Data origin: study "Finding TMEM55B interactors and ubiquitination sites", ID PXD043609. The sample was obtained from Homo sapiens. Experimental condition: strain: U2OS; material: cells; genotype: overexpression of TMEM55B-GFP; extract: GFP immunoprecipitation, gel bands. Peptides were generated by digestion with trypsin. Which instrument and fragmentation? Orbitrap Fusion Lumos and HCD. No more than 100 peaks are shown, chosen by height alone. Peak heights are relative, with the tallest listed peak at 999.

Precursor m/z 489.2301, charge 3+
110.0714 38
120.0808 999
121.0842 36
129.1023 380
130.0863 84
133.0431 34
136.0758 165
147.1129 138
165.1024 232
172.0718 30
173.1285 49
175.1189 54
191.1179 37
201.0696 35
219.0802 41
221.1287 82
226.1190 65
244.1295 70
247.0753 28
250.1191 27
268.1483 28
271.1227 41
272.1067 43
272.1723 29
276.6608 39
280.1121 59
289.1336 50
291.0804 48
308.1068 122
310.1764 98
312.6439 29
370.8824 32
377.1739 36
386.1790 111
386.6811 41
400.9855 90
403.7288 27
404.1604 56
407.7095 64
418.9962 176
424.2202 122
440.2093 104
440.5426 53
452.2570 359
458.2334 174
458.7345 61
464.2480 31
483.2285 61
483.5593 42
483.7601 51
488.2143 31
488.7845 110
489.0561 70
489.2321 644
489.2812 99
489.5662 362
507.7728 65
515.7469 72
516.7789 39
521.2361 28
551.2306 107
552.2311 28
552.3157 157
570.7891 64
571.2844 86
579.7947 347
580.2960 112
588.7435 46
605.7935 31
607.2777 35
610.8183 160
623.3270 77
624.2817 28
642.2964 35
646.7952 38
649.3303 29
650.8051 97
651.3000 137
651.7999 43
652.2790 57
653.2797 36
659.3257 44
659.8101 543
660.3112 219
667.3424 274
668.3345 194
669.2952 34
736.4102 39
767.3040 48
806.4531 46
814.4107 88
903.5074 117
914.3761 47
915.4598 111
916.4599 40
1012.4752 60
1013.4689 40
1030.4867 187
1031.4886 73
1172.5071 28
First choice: FC(cam)KDTFDKNYK - confident, 99%
Modified residues: carbamidomethylation on C2; Theoretical neutral mass: 1464.6708 Da; Error: -1.6 ppm; Matched intensity: 68%; Cleavages seen: 10 of 10; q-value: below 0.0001; Protein match: Ras-related protein Rab-34 (RAB34, Q9BZG1); Protein positions: 72-82; Taxon: Homo sapiens; Residues whose order the peaks leave open: none
Fragment annotation: immonium F at 120.0808, immonium F 13C at 121.0842, y1-H2O at 129.1023, y1-NH3 at 130.0863, immonium C(cam) at 133.0431, immonium Y at 136.0758, y1 at 147.1129, int KD at 244.1295, y4-NH3++ at 268.1483, y4++ at 276.6608, a2 at 280.1121, int C(cam)K at 289.1336, b2 at 308.1068, y2 at 310.1764, int C(cam)KD at 404.1604, y6++ at 407.7095, y3 at 424.2202, y10+++ at 440.2093, y10+++ 13C at 440.5426, y7++ at 458.2334, y7++ 13C at 458.7345, precursor-H2O+++ at 483.2285, precursor-H2O+++ 13C at 483.5593, precursor+++ at 489.2321, precursor+++ 13C at 489.5662, y8++ at 515.7469, int DKNY at 521.2361, b4 at 551.2306, b4 13C at 552.2311, y4 at 552.3157, y9-H2O++ at 570.7891, y9-NH3++ at 571.2844, y9++ at 579.7947, y9++ 13C at 580.2960, a5 at 624.2817, y5-H2O at 649.3303, y10-H2O++ at 650.8051, y10-NH3++ at 651.3000, y10-NH3++ 13C at 651.7999, b5 at 652.2790, b5 13C at 653.2797, y10++ at 659.8101, y10++ 13C at 660.3112, y5 at 667.3424, y6 at 814.4107, b7 at 914.3761, y7 at 915.4598, y7 13C at 916.4599, y8-H2O at 1012.4752, y8 at 1030.4867, y8 13C at 1031.4886